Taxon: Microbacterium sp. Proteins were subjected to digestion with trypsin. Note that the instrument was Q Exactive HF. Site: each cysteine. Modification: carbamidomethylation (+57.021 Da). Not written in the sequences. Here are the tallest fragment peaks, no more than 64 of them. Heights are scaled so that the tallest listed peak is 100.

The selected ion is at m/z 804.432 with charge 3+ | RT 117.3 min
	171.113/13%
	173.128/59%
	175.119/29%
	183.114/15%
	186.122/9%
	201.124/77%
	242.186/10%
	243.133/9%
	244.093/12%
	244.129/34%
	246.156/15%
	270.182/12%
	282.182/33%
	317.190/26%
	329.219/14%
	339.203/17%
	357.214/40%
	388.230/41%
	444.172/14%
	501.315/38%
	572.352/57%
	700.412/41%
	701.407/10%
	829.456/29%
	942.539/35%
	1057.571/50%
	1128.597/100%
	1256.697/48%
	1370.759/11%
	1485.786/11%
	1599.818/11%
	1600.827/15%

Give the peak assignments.
175.119  y1 +R
246.156  y2 +A
317.190  y3 +A
388.230  y4 +A
501.315  y5 +L
572.352  y6 +A
700.412  y7 +Q
829.456  y8 +E
942.539  y9 +L
1057.571  y10 +D
1128.597  y11 +A
1256.697  y12 +K
201.124  b2 +LS
357.214  b4 +VG
183.114  b2-H2O
282.182  b3-H2O
339.203  b4-H2O
173.128  a2
329.219  a4
171.113  int(GI)
242.186  int(LK)
243.133  int(IE)
244.093  int(EN)
244.129  int(SVG)
270.182  int(VGI)
444.172  int(NVDD)

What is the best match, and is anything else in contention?
LSVGIENVDDLKADLEQALAAAR 99%

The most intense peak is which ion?
For m/z 1128.597, the assignment is y11: the last 11 residues (ADLEQALAAAR), charge 1+.

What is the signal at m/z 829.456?
Peak at m/z 829.456, assigned y8: the last 8 residues (EQALAAAR), charge 1+.

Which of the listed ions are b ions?
b2 and b4.